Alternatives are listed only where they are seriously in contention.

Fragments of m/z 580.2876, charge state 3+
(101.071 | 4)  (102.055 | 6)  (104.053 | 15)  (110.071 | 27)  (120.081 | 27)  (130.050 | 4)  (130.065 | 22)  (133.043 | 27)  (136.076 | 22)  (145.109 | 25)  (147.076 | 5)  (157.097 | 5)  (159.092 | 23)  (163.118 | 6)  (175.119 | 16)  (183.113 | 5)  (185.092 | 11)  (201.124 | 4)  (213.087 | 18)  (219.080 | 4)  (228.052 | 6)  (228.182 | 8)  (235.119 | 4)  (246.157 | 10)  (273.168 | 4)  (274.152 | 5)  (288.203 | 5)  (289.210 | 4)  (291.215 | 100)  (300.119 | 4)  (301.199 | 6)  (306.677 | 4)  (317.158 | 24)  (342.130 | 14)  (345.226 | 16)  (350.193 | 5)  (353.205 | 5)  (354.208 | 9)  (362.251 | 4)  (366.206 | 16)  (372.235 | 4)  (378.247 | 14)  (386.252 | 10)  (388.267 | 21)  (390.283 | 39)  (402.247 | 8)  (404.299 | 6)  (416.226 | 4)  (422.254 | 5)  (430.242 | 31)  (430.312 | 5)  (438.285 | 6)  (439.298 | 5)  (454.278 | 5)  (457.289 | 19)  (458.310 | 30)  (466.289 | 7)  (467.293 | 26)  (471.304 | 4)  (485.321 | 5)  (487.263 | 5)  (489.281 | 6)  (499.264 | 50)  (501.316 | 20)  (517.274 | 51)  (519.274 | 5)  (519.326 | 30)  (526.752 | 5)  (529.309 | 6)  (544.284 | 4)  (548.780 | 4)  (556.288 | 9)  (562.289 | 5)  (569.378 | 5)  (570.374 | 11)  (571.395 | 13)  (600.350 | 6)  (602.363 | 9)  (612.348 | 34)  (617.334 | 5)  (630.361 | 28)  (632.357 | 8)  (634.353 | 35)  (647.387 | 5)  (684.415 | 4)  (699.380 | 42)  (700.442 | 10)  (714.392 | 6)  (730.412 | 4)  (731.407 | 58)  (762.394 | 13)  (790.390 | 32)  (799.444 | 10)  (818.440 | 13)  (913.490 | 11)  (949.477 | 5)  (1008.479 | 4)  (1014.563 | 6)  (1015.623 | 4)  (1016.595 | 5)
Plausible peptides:
1. [iTRAQ4plex]-GDLSLC[Carbamidomethyl]MSPDEVK[iTRAQ4plex], probability 90%
Modified residues: an iTRAQ 4-plex tag on the N-terminus, carbamidomethylation on C6 and an iTRAQ 4-plex tag on K13; Molecular formula: C67[13C]6H123N17[15N]2O25S2; Mass error: -6.4 ppm; Cleavages seen: 11 of 12; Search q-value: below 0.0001; Protein: Cilia- and flagella-associated protein 161 (Cfap161, Q6P8Y0); Organism: Mus musculus; Neutral mass: 1737.841 Da
Ion assignments:
291.22 y(1)
731.41 y(5)
517.27 b(4)
499.26 b(4)-H2O
390.28 y(2)
634.35 y(4)
612.35 b(5)-H2O
790.39 b(6)
430.24 b(3)
519.33 y(3)
630.36 b(5)
133.04 immonium C(cam)
145.11 tag ion
317.16 b(2)
501.32 y(3)-H2O
213.09 internal-PD
366.21 y(5) 2+
104.05 immonium M
342.13 internal-PDE
762.39 a(6)
818.44 y(6)
185.09 internal-SP
602.36 a(5)
402.25 a(3)
102.06 immonium E
489.28 a(4)
183.11 internal-LS-H2O
157.10 internal-SP-CO
949.48 y(7)
219.08 internal-MS
300.12 internal-SPD
201.12 internal-LS

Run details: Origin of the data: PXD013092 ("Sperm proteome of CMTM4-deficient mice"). The sample derives from Mus musculus. Recorded for this sample: material: sperm; itraq mix: Cmtm4 knockout and wild type. Cleavage enzyme: trypsin. Instrument used: Q Exactive.